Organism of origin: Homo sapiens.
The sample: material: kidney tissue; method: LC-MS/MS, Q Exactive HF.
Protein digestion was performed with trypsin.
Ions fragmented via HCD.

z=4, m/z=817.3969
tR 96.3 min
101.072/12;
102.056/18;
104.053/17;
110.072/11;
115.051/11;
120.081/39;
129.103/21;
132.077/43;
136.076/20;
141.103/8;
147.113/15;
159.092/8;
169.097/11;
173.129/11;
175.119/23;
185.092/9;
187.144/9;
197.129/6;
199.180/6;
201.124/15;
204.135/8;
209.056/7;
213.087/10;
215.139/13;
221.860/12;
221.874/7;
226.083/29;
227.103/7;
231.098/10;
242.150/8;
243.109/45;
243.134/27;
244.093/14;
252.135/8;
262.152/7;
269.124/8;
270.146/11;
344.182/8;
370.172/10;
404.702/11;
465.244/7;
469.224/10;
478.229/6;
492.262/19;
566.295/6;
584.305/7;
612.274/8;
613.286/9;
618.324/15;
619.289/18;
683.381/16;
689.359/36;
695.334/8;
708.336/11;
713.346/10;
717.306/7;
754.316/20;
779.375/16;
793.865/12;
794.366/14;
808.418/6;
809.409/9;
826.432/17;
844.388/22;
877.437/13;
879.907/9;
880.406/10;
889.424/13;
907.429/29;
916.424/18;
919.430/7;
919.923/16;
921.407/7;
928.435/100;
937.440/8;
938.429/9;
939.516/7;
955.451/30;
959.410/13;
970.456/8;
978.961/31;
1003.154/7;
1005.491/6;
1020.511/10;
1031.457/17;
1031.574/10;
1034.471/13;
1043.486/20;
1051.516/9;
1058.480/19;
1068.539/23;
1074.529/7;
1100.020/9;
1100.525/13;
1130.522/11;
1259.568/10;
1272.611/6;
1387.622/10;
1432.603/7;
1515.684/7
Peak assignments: {"Imm-Q": 101.072, "Imm-E": 102.056, "Imm-M": 104.053, "Imm-H": 110.072, "int. PA-CO": 141.103, "int. PA": 169.097, "y1": 175.119, "int. TL-CO": 187.144, "int. TL-H2O": 197.129, "int. TE-H2O": 213.087, "int. TL": 215.139, "b2-NH3": 226.083, "int. TE": 231.098, "b2": 243.109, "int. EI": 243.134, "int. TPA-H2O": 252.135, "y2": 262.152, "int. PGN": 269.124, "int. TPA": 270.146, "int. LTE": 344.182, "int. PGNT": 370.172, "y4": 492.262, "int. PGNTLT": 584.305, "b6": 612.274, "y17(3+)": 619.289, "y6": 708.336, "y7": 779.375, "y14(2+)": 793.865, "y14(2+) iso1": 794.366, "y15(2+)": 844.388, "y16(2+)": 879.907, "y16(2+) iso1": 880.406, "y8": 916.424, "y17-H2O(2+)": 919.430, "y17-NH3(2+)": 919.923, "y17(2+)": 928.435, "b9-H2O": 937.440, "b9-NH3": 938.429, "b9": 955.451, "y18-NH3(2+)": 970.456, "y18(2+)": 978.961, "y9": 1031.457, "y19-H2O(2+)": 1034.471, "y19(2+)": 1043.486, "y29(3+)": 1051.516, "b10": 1068.539, "y20(2+)": 1100.020, "y20(2+) iso1": 1100.525, "y10": 1130.522, "y11": 1259.568, "y12": 1387.622, "y13": 1515.684}
What it could be:
  NQPGNTLTEILETPATAQQEVDHATDMVSR - 99%
PTMs: none | Elemental formula: C135H220N40O52S | Calculated mass: 3265.5521 Da | Precursor mass error: +2.0 ppm | Bond coverage: 22 of 29 | Species: Homo sapiens | Stretches of unproven order: P3-T6, L7-E9, T25-D26, M27-V28